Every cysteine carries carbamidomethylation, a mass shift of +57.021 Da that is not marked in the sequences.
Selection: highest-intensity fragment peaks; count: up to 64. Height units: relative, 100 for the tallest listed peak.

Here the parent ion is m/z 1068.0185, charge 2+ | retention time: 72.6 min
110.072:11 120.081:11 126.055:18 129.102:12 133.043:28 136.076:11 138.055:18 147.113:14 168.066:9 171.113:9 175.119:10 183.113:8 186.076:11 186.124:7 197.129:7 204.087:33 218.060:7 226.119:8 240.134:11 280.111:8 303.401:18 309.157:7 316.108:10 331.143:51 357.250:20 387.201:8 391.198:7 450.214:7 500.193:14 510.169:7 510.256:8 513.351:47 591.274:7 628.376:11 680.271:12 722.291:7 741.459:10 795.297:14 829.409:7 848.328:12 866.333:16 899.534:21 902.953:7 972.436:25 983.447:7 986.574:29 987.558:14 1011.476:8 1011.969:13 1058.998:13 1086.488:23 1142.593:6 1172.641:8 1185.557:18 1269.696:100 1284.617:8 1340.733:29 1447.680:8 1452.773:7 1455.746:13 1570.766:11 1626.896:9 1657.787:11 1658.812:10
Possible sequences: {"LGCFSDDAPWSGTLDRPLK": "very high, 99%"}
Modifications: only the fixed ones
Formula: C94H143N25O30S
Calculated monoisotopic mass: 2134.0153 Da
Precursor mass error: +3.3 ppm
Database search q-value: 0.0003
Precursor neutral mass: 2134.022 Da
Residues the ladder does not order: G12-T13, P17-L18
Matched peaks: immonium F = 120.081; y1-H2O = 129.102; immonium C(cam) = 133.043; y1 = 147.113; b2 = 171.113; internal GC = 218.060; b3 = 331.143; y3 = 357.250; internal CFSD = 510.169; y4 = 513.351; y5 = 628.376; b6 = 680.271; y6 = 741.459; b7 = 795.297; y15++ = 829.409; b8-H2O = 848.328; b8 = 866.333; y8 = 899.534; y16++ = 902.953; y9 = 986.574; y18++ = 1011.476; y18++ isotope = 1011.969; p-H2O++ = 1058.998; y10 = 1172.641; y11 = 1269.696; y12 = 1340.733; y13 = 1455.746; y14 = 1570.766

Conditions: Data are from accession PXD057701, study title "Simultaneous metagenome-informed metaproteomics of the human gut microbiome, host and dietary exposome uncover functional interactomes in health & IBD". Organisms in this study: Homo sapiens and Mus musculus. The protease used was trypsin. Method used for fragmentation: HCD.